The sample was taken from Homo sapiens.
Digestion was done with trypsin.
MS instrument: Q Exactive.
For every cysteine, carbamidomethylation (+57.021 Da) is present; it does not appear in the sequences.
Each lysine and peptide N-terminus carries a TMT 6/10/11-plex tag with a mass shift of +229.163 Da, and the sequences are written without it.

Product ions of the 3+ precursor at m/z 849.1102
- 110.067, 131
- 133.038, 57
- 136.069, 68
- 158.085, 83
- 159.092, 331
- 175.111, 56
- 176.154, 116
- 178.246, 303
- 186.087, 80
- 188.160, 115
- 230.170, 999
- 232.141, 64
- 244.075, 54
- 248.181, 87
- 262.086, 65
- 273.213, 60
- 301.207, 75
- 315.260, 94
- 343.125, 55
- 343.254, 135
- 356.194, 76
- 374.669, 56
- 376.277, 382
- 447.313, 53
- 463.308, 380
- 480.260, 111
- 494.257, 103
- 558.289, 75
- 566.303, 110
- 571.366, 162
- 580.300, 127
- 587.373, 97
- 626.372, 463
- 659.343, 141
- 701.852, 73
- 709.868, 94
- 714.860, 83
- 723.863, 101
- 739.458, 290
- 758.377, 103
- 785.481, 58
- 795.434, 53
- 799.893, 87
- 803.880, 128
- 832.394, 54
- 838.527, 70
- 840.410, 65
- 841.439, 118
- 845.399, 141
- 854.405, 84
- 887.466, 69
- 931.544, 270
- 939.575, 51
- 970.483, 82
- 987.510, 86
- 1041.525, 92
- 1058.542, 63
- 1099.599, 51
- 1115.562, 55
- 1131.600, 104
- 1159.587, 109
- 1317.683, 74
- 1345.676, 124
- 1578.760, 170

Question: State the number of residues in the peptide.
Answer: Residues: 18.

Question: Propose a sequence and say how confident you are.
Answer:
1) ATNRGEEATWTCTVLYSK, very strong

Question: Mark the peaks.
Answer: 230.170 = tag ion, 626.372 = y3, 376.277 = y1, 463.308 = y2, 159.092 = W immonium, 739.458 = y4, 845.399 = b13-H2O++, 803.880 = b12++, 580.300 = b9++, 1345.676 = b10, 841.439 = b6-NH3, 1159.587 = b9, 1131.600 = a9, 494.257 = b7++, 723.863 = b11++, 1041.525 = b8-NH3, 987.510 = b7, 854.405 = b13++, 714.860 = b11-H2O++, 970.483 = b7-NH3, 301.207 = b1, 1317.683 = a10, 838.527 = y5, 262.086 = internal TC, 1058.542 = b8, 273.213 = a1, 244.075 = internal TC-H2O, 1099.599 = y7, 939.575 = y6

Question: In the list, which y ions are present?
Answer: y1, y2, y3, y4, y5, y6 and y7.

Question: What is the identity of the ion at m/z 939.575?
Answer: Peak m/z 939.575 -> y6: the last 6 residues (TVLYSK), charge 1+.